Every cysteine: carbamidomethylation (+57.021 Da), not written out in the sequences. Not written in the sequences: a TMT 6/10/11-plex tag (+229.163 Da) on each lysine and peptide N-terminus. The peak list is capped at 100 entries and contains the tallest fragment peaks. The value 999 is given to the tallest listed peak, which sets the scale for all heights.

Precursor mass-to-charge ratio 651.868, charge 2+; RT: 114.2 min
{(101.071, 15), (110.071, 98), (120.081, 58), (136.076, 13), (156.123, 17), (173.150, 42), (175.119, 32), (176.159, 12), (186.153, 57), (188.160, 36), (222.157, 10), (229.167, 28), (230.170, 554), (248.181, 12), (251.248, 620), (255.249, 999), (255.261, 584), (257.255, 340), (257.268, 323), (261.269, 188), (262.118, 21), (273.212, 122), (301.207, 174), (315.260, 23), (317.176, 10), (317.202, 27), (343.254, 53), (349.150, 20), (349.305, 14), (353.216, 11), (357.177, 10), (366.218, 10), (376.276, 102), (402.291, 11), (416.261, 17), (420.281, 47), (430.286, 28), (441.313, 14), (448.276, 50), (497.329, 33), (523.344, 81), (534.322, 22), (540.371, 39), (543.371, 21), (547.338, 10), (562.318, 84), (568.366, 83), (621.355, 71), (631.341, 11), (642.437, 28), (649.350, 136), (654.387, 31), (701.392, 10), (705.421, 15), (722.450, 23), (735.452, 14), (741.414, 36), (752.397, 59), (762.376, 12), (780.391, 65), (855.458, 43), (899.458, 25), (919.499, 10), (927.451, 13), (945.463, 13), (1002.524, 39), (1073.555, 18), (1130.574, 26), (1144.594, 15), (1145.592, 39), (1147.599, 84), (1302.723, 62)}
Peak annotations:
376.276	y(1) +K
523.344	y(2) +F
654.387	y(3) +M
741.414	y(4) +S
855.458	y(5) +N
1002.524	y(6) +F
301.207	b(1) +A
448.276	b(2) +F
562.318	b(3) +N
649.350	b(4) +S
780.391	b(5) +M
927.451	b(6) +F
631.341	b(4)-H2O
762.376	b(5)-H2O
273.212	a(1)
420.281	a(2)
534.322	a(3)
621.355	a(4)
752.397	a(5)
899.458	a(6)
1302.723	p
120.081	immonium F
230.170	tag ion
Match: AFNSMFK
Assignment confidence: 0.99
Modified residues: only the fixed ones; Theoretical neutral mass: 1301.7208 Da; Intensity explained: 31%; Protein match: Isovaleryl-CoA dehydrogenase, mitochondrial (A0A3Q2E138); Taxon: Cyprinodon variegatus; Precursor neutral mass: 1301.721 Da; Residues the ladder does not order: none

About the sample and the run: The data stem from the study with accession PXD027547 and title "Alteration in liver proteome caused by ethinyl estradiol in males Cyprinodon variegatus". This sample is of Cyprinodon variegatus origin. Liver proteins extracted in urea/thiourea/CHAPS by sonication, acetone precipitated, trypsin digested, TMT10-plex labelled, pooled, high-pH reversed-phase fractionated into 8 fractions; nanoLC (EASY-nLC) ESI-MS/MS on LTQ Orbitrap Elite. The sample: run type: fraction series; material: liver; sex: male; TMT mix: 5 ethinyl estradiol 100 ng/L pools and 5 solvent control (DMSO) pools; time: 7 days exposure. Proteolysis: trypsin. The instrument was LTQ Orbitrap Elite.